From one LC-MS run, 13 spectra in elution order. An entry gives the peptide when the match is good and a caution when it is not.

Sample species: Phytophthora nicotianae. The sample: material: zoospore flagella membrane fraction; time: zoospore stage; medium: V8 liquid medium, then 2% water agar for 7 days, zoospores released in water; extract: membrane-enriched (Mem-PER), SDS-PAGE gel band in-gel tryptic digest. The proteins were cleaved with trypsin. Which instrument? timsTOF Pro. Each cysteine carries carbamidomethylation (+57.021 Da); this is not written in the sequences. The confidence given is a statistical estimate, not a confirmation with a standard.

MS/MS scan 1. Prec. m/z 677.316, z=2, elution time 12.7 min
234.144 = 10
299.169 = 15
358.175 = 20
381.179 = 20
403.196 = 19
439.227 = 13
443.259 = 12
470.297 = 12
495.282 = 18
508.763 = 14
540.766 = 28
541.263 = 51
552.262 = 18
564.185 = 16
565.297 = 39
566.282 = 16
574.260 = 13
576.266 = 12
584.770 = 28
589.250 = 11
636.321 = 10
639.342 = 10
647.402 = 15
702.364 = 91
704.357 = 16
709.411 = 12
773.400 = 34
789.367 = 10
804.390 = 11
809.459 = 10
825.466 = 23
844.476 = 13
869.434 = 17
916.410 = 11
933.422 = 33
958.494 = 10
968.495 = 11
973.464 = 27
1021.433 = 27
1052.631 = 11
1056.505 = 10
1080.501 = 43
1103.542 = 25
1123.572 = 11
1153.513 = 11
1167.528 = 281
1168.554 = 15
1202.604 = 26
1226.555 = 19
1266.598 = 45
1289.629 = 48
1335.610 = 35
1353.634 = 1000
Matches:
1. SVSFCAHAIM(+15.99)SK (confidence 99%)
Theoretical neutral mass: 1352.6217 Da
Assignments: p at 1353.634, y10 at 1167.528, y6 at 702.364, y11 at 1266.598, y9 at 1080.501, y5 at 565.297, y7 at 773.400, y8 at 933.422, b9 at 973.464, y11-CH4SO at 1202.604, y3 at 381.179, b4-H2O at 403.196, y8-CH4SO at 869.434, y8-NH3 at 916.410, y2 at 234.144

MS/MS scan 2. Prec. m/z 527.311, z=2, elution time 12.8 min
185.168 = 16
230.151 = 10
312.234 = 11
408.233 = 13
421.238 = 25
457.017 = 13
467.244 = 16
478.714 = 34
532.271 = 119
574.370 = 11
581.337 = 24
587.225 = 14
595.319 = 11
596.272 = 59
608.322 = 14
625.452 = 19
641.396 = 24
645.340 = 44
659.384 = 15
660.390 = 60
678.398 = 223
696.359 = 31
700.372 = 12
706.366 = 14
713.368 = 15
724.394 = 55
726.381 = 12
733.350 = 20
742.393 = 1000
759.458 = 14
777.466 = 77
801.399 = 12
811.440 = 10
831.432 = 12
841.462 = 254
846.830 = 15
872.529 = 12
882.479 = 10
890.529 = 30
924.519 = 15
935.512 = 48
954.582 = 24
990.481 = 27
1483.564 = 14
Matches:
1. VLVPLM(+15.99)HTK (confidence 70%)
2. VLVPIM(+15.99)HTK (confidence 15%)
The sequence fits with Ile and with Leu.
Assignments (top candidate): y6 at 742.393, y7 at 841.462, y6-CH4SO at 678.398, y7-CH4SO at 777.466, y5 at 645.340, y7++ at 421.238, a2 at 185.168, y2-H2O at 230.151

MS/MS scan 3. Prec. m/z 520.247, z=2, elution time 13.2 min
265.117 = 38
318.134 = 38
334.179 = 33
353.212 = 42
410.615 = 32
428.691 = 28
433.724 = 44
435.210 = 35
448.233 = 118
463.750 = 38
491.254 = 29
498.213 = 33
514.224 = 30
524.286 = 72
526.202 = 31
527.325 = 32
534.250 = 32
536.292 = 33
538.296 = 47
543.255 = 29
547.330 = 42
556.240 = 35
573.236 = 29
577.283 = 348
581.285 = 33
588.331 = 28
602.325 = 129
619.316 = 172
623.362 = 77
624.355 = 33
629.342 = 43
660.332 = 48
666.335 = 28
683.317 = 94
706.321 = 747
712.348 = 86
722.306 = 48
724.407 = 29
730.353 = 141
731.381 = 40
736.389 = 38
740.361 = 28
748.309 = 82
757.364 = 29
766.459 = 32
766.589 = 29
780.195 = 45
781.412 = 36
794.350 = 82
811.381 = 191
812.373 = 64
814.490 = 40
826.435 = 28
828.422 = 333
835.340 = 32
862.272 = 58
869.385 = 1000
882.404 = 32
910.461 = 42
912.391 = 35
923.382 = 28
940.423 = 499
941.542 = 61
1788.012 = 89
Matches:
1. VAYEEICR (confidence 99%)
Theoretical neutral mass: 1038.4804 Da
Assignments: y6 at 869.385, y5 at 706.321, y7 at 940.423, y4 at 577.283, y3 at 448.233, b3 at 334.179, y7-NH3 at 923.382

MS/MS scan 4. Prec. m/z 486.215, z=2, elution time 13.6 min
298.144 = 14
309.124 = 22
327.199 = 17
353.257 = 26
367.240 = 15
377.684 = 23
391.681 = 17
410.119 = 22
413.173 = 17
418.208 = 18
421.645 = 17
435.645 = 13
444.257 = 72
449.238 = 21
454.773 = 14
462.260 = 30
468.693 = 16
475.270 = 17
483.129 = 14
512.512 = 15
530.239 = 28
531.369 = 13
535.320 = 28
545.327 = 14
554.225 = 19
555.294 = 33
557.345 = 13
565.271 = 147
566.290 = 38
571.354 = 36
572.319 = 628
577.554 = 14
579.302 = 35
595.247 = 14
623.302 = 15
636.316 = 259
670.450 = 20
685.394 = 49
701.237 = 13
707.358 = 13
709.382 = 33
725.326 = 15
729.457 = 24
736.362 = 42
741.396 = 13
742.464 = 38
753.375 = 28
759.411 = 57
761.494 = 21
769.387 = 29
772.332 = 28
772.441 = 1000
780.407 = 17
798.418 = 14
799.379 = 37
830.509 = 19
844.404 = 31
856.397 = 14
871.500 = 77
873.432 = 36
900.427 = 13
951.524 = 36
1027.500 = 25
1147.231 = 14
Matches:
1. DGYAFNER (confidence 90%)
Theoretical neutral mass: 970.4145 Da
Assignments: y5 at 636.316, y4 at 565.271, y6 at 799.379, b5 at 554.225, y3 at 418.208, y6-NH3++ at 391.681, y7 at 856.397

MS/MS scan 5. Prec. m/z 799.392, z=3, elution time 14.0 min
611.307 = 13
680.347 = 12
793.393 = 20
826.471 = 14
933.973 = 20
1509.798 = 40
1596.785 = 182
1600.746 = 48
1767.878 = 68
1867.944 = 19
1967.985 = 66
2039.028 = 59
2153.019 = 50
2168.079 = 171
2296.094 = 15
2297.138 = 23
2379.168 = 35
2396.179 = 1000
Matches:
1. VEEATVEEPAKEEEPKVEEPK (confidence 90%)
Theoretical neutral mass: 2395.1642 Da
Assignments: p at 2396.179, y19 at 2168.079, y15 at 1767.878, y17 at 1967.985, y18 at 2039.028, b19 at 2153.019, y13 at 1509.798, y20 at 2297.138, p-H2O+++ at 793.393, y16++ at 933.973, y7 at 826.471, b6-H2O at 611.307, y18+++ at 680.347

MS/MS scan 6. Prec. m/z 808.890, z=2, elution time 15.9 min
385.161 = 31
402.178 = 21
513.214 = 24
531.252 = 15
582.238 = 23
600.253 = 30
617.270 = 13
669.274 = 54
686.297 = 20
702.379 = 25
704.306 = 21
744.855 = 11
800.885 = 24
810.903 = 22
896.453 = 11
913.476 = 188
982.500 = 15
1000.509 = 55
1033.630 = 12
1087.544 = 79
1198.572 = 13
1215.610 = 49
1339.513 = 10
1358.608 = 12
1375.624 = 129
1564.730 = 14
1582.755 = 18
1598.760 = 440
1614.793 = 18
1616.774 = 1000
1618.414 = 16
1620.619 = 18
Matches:
1. QLCQSSPNGEEVLR (confidence 99%)
Theoretical neutral mass: 1615.7624 Da
Assignments: p at 1616.774, y8 at 913.476, y12 at 1375.624, y10 at 1087.544, y9 at 1000.509, y11 at 1215.610, b3-NH3 at 385.161, b5-NH3 at 600.253, y6 at 702.379, b4-NH3 at 513.214, b6 at 704.306, b3 at 402.178, b6-H2O at 686.297, y9-H2O at 982.500, b5 at 617.270, y11-NH3 at 1198.572, y12-NH3 at 1358.608, y8-NH3 at 896.453, y13++ at 744.855

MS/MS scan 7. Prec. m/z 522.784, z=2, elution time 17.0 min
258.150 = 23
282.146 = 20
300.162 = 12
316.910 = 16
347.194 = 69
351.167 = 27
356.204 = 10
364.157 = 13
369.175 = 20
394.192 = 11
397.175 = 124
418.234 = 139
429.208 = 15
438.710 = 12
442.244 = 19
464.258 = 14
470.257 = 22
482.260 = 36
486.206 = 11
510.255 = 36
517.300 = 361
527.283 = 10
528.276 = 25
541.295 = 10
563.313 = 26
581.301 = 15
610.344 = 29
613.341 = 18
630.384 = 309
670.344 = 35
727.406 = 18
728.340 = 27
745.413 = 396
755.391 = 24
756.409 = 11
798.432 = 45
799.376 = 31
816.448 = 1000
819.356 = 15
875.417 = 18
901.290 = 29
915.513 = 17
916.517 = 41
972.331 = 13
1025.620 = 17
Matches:
1. EVADIVAAEK (confidence 99%)
Theoretical neutral mass: 1043.5499 Da
Assignments: y8 at 816.448, y7 at 745.413, y5 at 517.300, y6 at 630.384, y4 at 418.234, b4-H2O at 397.175, y3 at 347.194, y8-H2O at 798.432, b5-H2O at 510.255, b3-H2O at 282.146, y7-H2O at 727.406, y9 at 915.513

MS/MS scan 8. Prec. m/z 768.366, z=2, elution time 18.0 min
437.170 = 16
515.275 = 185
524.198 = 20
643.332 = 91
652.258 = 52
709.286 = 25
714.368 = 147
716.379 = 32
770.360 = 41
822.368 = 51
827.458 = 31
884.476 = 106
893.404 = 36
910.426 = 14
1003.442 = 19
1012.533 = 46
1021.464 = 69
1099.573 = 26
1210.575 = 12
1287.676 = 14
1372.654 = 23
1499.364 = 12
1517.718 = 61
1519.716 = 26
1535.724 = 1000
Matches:
1. YSGESQGIAQPGWR (confidence 99%)
Theoretical neutral mass: 1534.7165 Da
Assignments: p at 1535.724, y4 at 515.275, y6 at 714.368, y8 at 884.476, y5 at 643.332, b10 at 1021.464, b6 at 652.258, b8 at 822.368, y9 at 1012.533, b9 at 893.404, y7 at 827.458, y10 at 1099.573, b7 at 709.286, y13 at 1372.654, b5 at 524.198, b10-H2O at 1003.442, b4 at 437.170

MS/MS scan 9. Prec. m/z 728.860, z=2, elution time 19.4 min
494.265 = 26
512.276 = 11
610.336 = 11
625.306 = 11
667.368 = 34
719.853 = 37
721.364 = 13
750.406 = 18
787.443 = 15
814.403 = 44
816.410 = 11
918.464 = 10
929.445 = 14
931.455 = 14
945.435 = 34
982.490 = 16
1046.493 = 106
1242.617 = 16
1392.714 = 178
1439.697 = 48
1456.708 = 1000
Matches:
1. (-17.03)-QSVITMM(+15.99)GQHAVR (confidence 90%)
Theoretical neutral mass: 1455.6963 Da
Assignments: p at 1456.708, y9 at 1046.493, y7 at 814.403, p-H2O++ at 719.853, y8 at 945.435, y6 at 667.368, b5-H2O at 494.265, y7-CH4SO at 750.406, y9-CH4SO at 982.490, y5 at 610.336, b6-H2O at 625.306, b5 at 512.276

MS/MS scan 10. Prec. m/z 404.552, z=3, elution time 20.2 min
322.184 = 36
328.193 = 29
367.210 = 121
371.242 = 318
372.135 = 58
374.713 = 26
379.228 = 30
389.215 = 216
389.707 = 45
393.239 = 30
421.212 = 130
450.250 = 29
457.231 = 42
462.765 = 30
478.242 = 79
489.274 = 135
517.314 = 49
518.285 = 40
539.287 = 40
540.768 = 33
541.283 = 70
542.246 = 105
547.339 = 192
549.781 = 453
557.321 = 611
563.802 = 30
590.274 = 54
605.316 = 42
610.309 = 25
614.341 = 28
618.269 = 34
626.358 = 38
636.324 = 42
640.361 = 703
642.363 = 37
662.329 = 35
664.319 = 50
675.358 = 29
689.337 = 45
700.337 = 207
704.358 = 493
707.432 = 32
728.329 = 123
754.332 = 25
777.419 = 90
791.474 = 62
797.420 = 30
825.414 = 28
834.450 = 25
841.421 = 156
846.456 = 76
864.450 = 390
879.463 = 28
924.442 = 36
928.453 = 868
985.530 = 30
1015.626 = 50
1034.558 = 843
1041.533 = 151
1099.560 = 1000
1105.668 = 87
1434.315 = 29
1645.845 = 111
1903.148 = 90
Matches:
1. LGLSHM(+15.99)WPVR (confidence 99%)
Theoretical neutral mass: 1210.6281 Da
Assignments: y7 at 928.453, y9-CH4SO at 1034.558, y5-CH4SO at 640.361, y4 at 557.321, y5 at 704.358, y9++ at 549.781, y7-CH4SO at 864.450, y3 at 371.242, y6 at 841.421, y8 at 1041.533, b7++ at 421.212, y6-CH4SO at 777.419, internal-SHM(+15.99) at 372.135

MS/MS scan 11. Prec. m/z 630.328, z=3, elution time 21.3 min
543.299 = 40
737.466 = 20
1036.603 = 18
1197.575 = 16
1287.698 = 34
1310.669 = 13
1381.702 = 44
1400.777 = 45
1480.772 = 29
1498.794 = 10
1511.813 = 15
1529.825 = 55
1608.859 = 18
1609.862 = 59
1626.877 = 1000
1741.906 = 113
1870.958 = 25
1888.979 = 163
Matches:
1. FDPEINHGGNAGLHLAVK (confidence 90%)
Theoretical neutral mass: 1887.9591 Da
Assignments: y16 at 1626.877, p at 1888.979, y17 at 1741.906, y16-NH3 at 1609.862, y15 at 1529.825, y14 at 1400.777, y13 at 1287.698, y7 at 737.466, y16-H2O at 1608.859, y11 at 1036.603, y15-H2O at 1511.813

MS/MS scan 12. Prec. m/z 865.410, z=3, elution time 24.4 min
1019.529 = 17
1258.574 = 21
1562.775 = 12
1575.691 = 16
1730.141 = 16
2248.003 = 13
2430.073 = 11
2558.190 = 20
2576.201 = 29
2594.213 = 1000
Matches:
1. LGDM(+15.99)EDIKNPESTEDEESIVTVK (confidence 60%)
Assignments: p at 2594.213, b11 at 1258.574, y9 at 1019.529, b14 at 1575.691, b20 at 2248.003, b22-H2O at 2430.073

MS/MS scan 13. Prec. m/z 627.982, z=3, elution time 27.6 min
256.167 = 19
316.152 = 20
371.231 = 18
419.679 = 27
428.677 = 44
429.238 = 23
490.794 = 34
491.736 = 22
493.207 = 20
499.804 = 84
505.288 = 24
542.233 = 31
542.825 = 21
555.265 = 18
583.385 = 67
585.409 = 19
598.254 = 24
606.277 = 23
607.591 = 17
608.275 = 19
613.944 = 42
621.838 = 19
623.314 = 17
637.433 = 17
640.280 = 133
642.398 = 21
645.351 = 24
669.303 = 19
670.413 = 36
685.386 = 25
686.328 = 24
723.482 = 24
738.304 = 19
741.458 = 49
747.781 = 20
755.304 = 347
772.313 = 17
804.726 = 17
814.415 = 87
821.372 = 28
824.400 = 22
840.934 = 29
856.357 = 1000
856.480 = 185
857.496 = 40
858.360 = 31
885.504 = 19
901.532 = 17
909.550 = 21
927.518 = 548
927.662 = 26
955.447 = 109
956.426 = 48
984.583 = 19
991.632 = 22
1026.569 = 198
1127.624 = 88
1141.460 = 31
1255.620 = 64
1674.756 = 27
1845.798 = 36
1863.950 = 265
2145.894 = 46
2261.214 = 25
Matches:
1. IKELVSADAVTDFCEGK (confidence 99%)
Theoretical neutral mass: 1880.9190 Da
Assignments: y7 at 856.357, b9 at 927.518, y6 at 755.304, b10 at 1026.569, b8 at 856.480, y5 at 640.280, b11 at 1127.624, b5 at 583.385, b7 at 741.458, y7++ at 428.677, b6 at 670.413, y7-H2O++ at 419.679, y11-NH3++ at 598.254, b10-NH3++ at 505.288, internal-ELVS at 429.238, y4 at 493.207, y3-NH3 at 316.152, b12++ at 621.838, b3 at 371.231